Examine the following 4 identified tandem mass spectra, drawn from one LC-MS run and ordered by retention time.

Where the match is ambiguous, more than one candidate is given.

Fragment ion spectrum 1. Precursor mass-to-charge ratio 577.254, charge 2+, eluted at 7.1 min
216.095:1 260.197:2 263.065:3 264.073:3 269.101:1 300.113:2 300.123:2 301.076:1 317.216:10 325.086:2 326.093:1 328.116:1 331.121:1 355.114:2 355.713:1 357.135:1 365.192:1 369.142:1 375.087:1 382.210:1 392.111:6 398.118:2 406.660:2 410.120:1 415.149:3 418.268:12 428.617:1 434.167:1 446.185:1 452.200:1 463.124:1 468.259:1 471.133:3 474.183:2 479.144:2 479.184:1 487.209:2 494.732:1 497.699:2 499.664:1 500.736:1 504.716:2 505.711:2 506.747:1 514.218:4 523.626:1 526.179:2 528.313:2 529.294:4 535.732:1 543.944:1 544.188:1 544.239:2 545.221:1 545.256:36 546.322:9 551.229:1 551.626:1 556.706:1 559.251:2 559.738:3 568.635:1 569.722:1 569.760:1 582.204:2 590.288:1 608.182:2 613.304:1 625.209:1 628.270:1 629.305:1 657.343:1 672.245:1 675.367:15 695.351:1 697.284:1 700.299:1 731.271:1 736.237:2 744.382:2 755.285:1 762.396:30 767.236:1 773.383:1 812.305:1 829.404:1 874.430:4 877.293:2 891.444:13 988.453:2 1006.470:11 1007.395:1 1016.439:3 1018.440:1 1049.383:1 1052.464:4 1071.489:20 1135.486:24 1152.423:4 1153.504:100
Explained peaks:
260.197 → y_2
317.216 → y_3
418.268 → y_4
546.322 → y_5
675.367 → y_6
762.396 → y_7
891.444 → y_8
1006.470 → y_9
263.065 → b_2
392.111 → b_3
479.144 → b_4
608.182 → b_5
736.237 → b_6
1007.395 → b_9
528.313 → y_5-H2O
529.294 → y_5-NH3
744.382 → y_7-H2O
874.430 → y_8-NH3
988.453 → y_9-H2O
494.732 → y_9-H2O++
544.188 → b_5-CH4SO
672.245 → b_6-CH4SO
877.293 → b_8-NH3
545.256 → precursor-CH4SO++
1153.504 → precursor
446.185 → int(SEQT)
474.183 → int(ESEQ)
Candidate peptides:
* M(+15.99)DESEQTGLK 0.99
Source protein: Protein HBT1 (HBT1, Q07653)
Protein positions: 384-393

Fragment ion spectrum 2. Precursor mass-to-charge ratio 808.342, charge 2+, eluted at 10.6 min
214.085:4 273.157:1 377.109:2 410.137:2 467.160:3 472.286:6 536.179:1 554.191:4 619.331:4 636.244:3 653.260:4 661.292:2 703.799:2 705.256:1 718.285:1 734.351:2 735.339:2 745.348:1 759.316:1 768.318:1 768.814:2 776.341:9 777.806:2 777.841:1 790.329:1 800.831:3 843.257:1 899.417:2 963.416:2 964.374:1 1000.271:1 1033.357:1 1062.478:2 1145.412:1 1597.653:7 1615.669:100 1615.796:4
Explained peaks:
472.286 → y_4
619.331 → y_5
734.351 → y_6
963.416 → y_8
1062.478 → y_9
661.292 → y_12++
410.137 → b_3
467.160 → b_4
554.191 → b_5
653.260 → b_6
899.417 → y_8-CH4SO
536.179 → b_5-H2O
776.341 → precursor-CH4SO++
1615.669 → precursor
Candidate peptides:
* FM(+15.99)DGSVDNDM(+15.99)PISR 0.99
Source protein: Triacylglycerol lipase 5 (TGL5, Q12043)
Protein positions: 373-386

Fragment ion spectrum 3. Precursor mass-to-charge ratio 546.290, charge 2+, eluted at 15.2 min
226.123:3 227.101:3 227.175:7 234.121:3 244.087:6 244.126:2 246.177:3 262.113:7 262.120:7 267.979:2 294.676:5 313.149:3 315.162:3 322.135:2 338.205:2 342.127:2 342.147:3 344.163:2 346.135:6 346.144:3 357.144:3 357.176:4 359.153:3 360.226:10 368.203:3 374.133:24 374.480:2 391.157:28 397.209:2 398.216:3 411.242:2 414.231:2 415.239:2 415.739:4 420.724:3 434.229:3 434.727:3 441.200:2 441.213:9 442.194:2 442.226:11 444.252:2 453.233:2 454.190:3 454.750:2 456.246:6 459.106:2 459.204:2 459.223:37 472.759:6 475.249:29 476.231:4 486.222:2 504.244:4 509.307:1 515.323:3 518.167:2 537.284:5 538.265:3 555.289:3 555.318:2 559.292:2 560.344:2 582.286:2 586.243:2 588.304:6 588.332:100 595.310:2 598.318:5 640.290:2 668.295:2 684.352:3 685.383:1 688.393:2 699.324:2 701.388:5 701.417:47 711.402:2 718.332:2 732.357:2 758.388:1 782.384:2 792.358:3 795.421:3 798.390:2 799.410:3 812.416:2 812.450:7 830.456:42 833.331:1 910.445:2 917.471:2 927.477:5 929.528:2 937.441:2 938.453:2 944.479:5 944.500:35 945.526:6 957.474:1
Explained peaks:
246.177 → y_2
360.226 → y_3
475.249 → y_4
588.332 → y_5
294.676 → y_5++
701.417 → y_6
830.456 → y_7
415.739 → y_7++
944.500 → y_8
472.759 → y_8++
262.120 → b_2
391.157 → b_3
504.244 → b_4
732.357 → b_6
812.450 → y_7-H2O
927.477 → y_8-NH3
374.133 → b_3-NH3
234.121 → a_2
537.284 → precursor-H2O++
227.175 → int(IL)
357.176 → int(NEI)
442.226 → int(LDNV)
456.246 → int(ILDN)
Candidate peptides:
* FNEILDNVK 0.99
Source protein: Protein TED1 (TED1, P40533)
Protein positions: 189-197

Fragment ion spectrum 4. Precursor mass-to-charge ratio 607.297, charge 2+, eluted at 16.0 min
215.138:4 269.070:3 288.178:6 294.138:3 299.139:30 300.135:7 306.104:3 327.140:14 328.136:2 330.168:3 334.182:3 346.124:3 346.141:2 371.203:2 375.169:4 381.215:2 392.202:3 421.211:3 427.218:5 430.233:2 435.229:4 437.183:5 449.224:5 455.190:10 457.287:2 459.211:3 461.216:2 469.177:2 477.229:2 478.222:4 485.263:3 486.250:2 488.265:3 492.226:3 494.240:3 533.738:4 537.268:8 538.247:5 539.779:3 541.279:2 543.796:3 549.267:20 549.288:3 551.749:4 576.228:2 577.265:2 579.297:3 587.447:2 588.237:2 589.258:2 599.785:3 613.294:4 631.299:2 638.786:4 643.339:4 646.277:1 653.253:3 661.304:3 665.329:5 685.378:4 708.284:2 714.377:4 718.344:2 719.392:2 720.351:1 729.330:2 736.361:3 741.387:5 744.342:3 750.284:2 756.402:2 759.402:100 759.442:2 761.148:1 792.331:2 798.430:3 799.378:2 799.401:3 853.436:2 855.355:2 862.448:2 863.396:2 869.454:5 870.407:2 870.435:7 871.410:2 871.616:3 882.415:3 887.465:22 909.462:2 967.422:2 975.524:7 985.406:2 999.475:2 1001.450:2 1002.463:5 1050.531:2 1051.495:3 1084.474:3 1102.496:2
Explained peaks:
549.267 → y_4
759.402 → y_6
887.465 → y_7
1050.531 → y_8
327.140 → b_2
455.190 → b_3
665.329 → b_5
741.387 → y_6-H2O
371.203 → y_6-H2O++
869.454 → y_7-H2O
870.435 → y_7-NH3
435.229 → y_7-H2O++
437.183 → b_3-H2O
863.396 → b_7-H2O
299.139 → a_2
215.138 → int(IT)
330.168 → int(ITD)
427.218 → int(PITD)
613.294 → int(PITDW)
Candidate peptides:
* YYQPITDWK 0.99
Source protein: Target of rapamycin complex 1 subunit KOG1 (KOG1, P38873)
Protein positions: 66-74

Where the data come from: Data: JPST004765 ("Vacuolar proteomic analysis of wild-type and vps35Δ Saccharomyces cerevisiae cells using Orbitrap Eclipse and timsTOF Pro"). The sample analysed here came from Saccharomyces cerevisiae. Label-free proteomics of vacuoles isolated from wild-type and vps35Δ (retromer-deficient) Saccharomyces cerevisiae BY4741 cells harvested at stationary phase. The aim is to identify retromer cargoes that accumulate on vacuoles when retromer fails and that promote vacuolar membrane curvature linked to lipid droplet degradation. Sample conditions: strain: BY4741; material: isolated vacuoles; genotype: wild type; time: stationary phase. Proteins were digested with trypsin.